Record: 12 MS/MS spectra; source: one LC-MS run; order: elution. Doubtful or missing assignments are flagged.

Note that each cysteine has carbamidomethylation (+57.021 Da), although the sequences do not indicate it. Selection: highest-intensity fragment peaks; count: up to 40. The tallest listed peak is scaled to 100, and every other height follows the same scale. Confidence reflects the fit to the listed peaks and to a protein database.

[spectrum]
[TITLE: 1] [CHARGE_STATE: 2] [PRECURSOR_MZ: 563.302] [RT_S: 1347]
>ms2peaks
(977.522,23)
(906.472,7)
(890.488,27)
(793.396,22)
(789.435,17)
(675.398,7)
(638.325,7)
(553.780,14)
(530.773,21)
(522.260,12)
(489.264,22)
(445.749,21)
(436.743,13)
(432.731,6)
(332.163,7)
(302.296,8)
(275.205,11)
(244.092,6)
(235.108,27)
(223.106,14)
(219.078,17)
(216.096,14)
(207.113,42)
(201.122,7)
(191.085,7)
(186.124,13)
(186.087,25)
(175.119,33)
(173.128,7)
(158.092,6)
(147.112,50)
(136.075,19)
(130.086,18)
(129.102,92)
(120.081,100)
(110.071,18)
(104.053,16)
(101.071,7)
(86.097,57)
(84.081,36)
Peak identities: 147.112 y1 | 275.205 y2 | 675.398 y6 | 789.435 y7 | 890.488 y8 | 445.749 y8++ | 977.522 y9 | 489.264 y9++ | 235.108 b2 | 129.102 y1-H2O | 130.086 y1-NH3 | 436.743 y8-H2O++ | 207.113 a2 | 216.096 internal TN | 244.092 internal NE | 84.081 immonium K-NH3 | 86.097 immonium L/I | 120.081 immonium F
Sequence: FSTNESALKK selected as M+1
Probability: 99%

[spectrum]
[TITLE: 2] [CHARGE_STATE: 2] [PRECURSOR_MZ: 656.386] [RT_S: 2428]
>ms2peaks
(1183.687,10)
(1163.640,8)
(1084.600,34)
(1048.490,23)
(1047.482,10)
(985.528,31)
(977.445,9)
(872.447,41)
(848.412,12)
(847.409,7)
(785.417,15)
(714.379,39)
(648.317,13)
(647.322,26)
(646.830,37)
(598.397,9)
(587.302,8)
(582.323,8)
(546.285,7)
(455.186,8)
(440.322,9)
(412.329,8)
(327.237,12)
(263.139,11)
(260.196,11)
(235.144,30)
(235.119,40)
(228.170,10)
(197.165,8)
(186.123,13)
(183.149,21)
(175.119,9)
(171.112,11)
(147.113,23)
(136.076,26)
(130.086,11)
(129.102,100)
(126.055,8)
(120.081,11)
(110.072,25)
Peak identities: no ion series assigned
Sequence: none found

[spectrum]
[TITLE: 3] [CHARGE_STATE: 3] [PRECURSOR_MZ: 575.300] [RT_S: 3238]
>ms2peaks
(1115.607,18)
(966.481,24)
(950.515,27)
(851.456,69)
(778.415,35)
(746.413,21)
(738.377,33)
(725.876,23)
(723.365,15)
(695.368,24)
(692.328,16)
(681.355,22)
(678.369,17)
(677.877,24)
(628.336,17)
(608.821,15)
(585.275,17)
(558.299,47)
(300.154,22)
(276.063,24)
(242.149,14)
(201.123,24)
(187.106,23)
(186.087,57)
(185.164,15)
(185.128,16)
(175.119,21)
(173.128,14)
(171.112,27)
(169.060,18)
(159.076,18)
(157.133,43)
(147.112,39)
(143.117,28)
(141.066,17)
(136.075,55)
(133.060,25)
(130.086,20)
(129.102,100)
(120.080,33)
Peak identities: 147.112 y1 | 695.368 y6 | 851.456 y8 | 950.515 y9 | 186.087 b2 | 129.102 y1-H2O | 130.086 y1-NH3 | 169.060 b2-NH3 | 120.080 immonium F
Sequence: ANLNNM(+15.99)VVGVSEGFKK selected as M+1
Probability: 85%
Could also be: something unlisted, 15%

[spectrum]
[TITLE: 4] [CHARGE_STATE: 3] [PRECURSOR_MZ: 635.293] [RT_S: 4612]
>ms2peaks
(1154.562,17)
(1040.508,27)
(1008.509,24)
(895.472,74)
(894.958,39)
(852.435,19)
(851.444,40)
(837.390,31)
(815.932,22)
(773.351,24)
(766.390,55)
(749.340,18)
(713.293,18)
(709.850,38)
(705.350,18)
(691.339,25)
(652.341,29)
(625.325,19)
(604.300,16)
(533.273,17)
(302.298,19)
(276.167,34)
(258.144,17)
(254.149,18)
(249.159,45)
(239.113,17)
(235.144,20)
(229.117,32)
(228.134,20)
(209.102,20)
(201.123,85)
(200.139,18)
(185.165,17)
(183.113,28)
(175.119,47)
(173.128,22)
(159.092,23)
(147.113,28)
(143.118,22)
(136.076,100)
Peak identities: 175.119 y1 | 276.167 y2 | 705.350 y6 | 709.850 y12++ | 239.113 b2 | 713.293 b6 | 159.092 immonium W
Sequence: THMDEVWDALADKDTR selected as M+1
Probability: 80%
Could also be: something unlisted, 20%

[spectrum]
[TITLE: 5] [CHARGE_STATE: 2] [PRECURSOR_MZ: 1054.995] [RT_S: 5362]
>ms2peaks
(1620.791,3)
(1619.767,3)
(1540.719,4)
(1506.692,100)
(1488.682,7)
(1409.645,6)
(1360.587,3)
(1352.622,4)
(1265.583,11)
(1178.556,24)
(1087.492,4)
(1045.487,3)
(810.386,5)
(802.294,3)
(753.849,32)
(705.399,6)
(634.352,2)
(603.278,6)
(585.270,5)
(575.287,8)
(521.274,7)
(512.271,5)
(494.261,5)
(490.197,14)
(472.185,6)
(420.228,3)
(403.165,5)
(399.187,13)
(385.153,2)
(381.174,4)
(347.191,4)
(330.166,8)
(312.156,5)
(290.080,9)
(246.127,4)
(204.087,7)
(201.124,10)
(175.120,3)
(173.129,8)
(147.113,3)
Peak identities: 147.113 y1 | 420.228 y3 | 521.274 y4 | 634.352 y5 | 705.399 y6 | 1178.556 y10 | 1265.583 y11 | 1352.622 y12 | 1409.645 y13 | 1506.692 y14 | 753.849 y14++ | 1619.767 y15 | 810.386 y15++ | 201.124 b2 | 330.166 b3 | 490.197 b4 | 603.278 b5 | 1488.682 y14-H2O | 312.156 b3-H2O | 472.185 b4-H2O | 585.270 b5-H2O | 173.129 a2 | 575.287 a5 | 290.080 internal EC | 385.153 internal IEC-H2O | 403.165 internal IEC
Sequence: SIECLPGSSPCTDALTCIK
Probability: 90%

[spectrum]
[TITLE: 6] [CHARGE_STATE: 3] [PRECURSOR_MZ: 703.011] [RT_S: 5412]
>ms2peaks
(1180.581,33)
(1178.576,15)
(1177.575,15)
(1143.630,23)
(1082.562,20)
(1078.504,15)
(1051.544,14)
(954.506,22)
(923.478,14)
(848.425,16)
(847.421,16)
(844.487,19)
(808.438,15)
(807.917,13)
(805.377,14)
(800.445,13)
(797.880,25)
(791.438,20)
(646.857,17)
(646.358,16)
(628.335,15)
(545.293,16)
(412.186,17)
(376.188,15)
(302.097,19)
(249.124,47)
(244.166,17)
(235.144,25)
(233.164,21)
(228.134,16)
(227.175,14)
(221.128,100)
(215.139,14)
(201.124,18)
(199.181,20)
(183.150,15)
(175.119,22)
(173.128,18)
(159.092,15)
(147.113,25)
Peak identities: 147.113 y1 | 923.478 y8 | 1051.544 y9 | 1180.581 y10 | 797.880 y14++ | 847.421 y15++ | 249.124 b2 | 412.186 b3 | 791.438 y7-NH3 | 221.128 a2 | 302.097 internal GDE
Sequence: TFYVGDEIEQDDIKASFK selected as M+2
Probability: 90%

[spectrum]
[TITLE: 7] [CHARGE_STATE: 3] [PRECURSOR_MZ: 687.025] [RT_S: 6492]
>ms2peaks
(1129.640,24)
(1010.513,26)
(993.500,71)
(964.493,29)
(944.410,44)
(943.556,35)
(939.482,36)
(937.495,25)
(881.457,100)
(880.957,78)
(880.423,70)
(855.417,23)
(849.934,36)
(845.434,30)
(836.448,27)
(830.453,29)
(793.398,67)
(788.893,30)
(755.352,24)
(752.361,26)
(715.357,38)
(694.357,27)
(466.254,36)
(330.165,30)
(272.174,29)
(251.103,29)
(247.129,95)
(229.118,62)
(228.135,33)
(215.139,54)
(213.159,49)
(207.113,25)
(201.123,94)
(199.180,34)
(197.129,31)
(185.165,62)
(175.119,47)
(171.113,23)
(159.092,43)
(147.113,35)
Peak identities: 247.129 y2 | 937.495 y8 | 213.159 b2 | 752.361 b7 | 880.423 b9 | 993.500 b10 | 793.398 b15++ | 849.934 b16++ | 229.118 y2-H2O | 185.165 a2
Sequence: VLAHDTDGALKVYSDLLDI selected as M+1
Probability: 90%

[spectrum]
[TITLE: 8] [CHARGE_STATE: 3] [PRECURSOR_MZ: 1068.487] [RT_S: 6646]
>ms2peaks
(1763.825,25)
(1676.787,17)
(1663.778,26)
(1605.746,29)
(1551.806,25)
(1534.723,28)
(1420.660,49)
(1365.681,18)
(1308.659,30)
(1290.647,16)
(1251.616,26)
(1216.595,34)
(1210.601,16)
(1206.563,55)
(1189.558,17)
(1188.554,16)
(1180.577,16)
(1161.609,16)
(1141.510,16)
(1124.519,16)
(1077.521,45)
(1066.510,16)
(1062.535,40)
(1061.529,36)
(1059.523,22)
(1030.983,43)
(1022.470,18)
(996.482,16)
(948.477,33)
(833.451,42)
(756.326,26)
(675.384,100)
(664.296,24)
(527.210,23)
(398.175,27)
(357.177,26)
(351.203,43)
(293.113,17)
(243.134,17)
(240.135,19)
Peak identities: 351.203 y3 | 675.384 y6 | 833.451 y8 | 948.477 y9 | 1077.521 y10 | 1206.563 y11 | 1420.660 y13 | 1663.778 y16 | 1030.983 y19++ | 398.175 b3 | 527.210 b4 | 1141.510 b10 | 1188.554 y11-H2O | 1022.470 y19-NH3++ | 243.134 internal IE | 293.113 internal YE | 1189.558 y11-H2O isotope
Sequence: SFYEVDSIEAPWNSGVDVEEDGTPNIGFK selected as M+2
Probability: 90%

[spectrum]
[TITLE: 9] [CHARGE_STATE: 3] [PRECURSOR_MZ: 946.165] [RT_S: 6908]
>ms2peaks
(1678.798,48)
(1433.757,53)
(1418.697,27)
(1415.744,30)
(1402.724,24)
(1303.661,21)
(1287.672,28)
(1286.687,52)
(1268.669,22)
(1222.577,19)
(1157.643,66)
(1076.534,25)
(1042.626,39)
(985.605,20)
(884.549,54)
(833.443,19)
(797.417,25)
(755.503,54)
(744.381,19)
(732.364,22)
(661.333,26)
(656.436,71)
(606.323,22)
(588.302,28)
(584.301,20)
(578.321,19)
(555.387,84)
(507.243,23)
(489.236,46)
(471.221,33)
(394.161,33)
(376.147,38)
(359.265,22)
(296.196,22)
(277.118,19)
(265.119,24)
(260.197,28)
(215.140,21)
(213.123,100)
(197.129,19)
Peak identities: 260.197 y2 | 359.265 y3 | 555.387 y5 | 656.436 y6 | 755.503 y7 | 884.549 y8 | 985.605 y9 | 1042.626 y10 | 1157.643 y11 | 1286.687 y12 | 1433.757 y13 | 394.161 b3 | 507.243 b4 | 833.443 b7 | 1076.534 b9 | 1303.661 b11 | 1402.724 b12 | 1268.669 y12-H2O | 1415.744 y13-H2O | 376.147 b3-H2O | 489.236 b4-H2O | 588.302 b5-H2O | 265.119 a2 | 197.129 internal PV | 215.140 internal TL | 277.118 internal FE | 296.196 internal PVV | 471.221 internal NLDQ
Sequence: EYTLVNLDQLNVFEDGTEVTPVVLK selected as M+1
Probability: 99%

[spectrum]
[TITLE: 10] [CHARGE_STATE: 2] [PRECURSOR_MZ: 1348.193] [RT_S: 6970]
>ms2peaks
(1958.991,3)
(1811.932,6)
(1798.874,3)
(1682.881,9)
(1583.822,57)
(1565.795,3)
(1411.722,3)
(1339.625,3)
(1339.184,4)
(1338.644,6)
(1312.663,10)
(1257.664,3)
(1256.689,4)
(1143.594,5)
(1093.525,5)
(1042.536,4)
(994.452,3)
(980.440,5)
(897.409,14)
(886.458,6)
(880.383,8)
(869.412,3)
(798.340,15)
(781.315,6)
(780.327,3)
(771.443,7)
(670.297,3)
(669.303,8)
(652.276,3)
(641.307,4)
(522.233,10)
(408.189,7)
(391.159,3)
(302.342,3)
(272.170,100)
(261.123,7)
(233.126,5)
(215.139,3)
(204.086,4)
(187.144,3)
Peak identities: 272.170 y2 | 771.443 y7 | 886.458 y8 | 1042.536 y10 | 1143.594 y11 | 1256.689 y12 | 1583.822 y15 | 1682.881 y16 | 1811.932 y17 | 1958.991 y18 | 215.139 b2 | 1565.795 y15-H2O | 994.452 b8-H2O | 1093.525 b9-H2O | 187.144 a2 | 1339.184 parent-NH3++ | 233.126 internal PY-CO | 261.123 internal PY | 391.159 internal NFE | 408.189 internal PYF | 522.233 internal PYFN | 669.303 internal PYFNF | 798.340 internal PYFNFE
Sequence: TIPYFNFEVPTELTGVDTGILDPR selected as M+1
Probability: 90%

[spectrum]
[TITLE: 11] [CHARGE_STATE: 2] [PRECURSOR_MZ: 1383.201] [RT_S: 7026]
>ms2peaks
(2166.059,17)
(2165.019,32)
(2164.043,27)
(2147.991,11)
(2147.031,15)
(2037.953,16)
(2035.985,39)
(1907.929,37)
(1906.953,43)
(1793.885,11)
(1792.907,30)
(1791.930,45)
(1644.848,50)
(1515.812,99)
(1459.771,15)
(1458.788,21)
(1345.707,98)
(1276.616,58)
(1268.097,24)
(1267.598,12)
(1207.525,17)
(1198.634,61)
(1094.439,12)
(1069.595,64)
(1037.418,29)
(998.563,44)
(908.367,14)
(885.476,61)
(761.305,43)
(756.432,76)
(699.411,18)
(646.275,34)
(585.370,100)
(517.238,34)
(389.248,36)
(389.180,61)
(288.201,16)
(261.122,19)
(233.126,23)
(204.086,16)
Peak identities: 288.201 y2 | 389.248 y3 | 585.370 y5 | 699.411 y6 | 756.432 y7 | 885.476 y8 | 998.563 y9 | 1069.595 y10 | 1198.634 y11 | 1345.707 y12 | 1458.788 y13 | 1515.812 y14 | 1644.848 y15 | 1791.930 y16 | 1906.953 y17 | 2035.985 y18 | 2164.043 y19 | 1276.616 y22++ | 2147.031 y19-NH3 | 1267.598 y22-H2O++ | 1268.097 y22-NH3++ | 233.126 internal PY-CO | 261.122 internal PY | 389.180 internal PYQ | 517.238 internal PYQQ | 761.305 internal PYQQED
Sequence: VLPYQQEDFEGLFEALEGNPVTIR selected as M+1
Probability: 99%

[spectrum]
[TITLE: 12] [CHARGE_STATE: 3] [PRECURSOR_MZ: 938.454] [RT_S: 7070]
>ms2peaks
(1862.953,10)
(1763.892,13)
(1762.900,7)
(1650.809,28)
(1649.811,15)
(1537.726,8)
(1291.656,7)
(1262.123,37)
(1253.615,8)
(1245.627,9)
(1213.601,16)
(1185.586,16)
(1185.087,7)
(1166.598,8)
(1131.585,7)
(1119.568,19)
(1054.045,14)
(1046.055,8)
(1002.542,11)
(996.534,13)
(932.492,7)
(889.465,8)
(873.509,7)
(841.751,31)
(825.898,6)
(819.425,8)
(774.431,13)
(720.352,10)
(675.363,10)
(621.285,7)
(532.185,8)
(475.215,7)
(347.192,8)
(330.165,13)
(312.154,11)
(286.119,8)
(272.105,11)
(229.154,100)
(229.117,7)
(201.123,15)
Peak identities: 1649.811 y14 | 1862.953 y16 | 1046.055 y18++ | 1185.087 y20++ | 1213.601 y21++ | 286.119 b3 | 1054.045 b19++ | 1185.586 y20++ isotope | 1650.809 y14 isotope
Sequence: NNGTGDYLDNVVKQITFNIDGEEEK selected as M+1
Probability: 65%
Could also be: something unlisted, 35%

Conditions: Protease used: trypsin.